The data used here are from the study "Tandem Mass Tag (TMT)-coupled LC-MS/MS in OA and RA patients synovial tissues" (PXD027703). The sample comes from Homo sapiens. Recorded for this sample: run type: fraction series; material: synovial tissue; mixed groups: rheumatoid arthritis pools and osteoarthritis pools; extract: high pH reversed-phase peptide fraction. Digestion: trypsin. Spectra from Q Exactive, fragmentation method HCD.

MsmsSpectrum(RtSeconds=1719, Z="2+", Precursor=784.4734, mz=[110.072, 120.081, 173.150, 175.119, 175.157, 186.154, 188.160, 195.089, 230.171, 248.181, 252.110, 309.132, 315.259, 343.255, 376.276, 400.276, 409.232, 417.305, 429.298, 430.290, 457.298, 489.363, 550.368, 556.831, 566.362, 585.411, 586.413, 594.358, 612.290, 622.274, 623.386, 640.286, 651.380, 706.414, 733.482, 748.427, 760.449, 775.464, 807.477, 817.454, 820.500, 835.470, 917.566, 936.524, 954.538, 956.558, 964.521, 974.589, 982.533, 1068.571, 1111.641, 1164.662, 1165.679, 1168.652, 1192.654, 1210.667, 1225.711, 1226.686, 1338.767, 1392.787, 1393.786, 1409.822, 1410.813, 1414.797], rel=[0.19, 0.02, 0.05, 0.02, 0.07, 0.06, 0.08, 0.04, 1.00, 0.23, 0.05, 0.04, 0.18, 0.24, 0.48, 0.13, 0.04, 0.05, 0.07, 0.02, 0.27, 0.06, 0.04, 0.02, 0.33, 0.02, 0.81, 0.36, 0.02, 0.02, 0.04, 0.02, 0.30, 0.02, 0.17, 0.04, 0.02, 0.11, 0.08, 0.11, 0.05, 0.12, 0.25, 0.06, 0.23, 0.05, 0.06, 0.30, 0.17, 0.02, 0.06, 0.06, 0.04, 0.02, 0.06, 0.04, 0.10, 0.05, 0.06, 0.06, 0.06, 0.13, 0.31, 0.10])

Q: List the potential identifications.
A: [TMT6plex]-LGGHGPSFPLK[TMT6plex]
How sure: 0.99

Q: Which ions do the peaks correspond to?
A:
230.171  cleaved tag
586.413  y3
376.276  y1
594.358  b4
566.362  a4
651.380  b5
974.589  y7
457.298  b3
917.566  y6
343.255  b1
954.538  a8
110.072  imm H
315.259  a1
733.482  y4
982.533  b8
400.276  b2
835.470  b7
817.454  b7-H2O
775.464  precursor-H2O²⁺
429.298  a3
489.363  y2
1111.641  y8
964.521  b8-H2O
252.110  internal-GGH
623.386  a5
748.427  b6
409.232  b7-H2O²⁺
309.132  internal-GGHG
195.089  internal-GH
120.081  imm F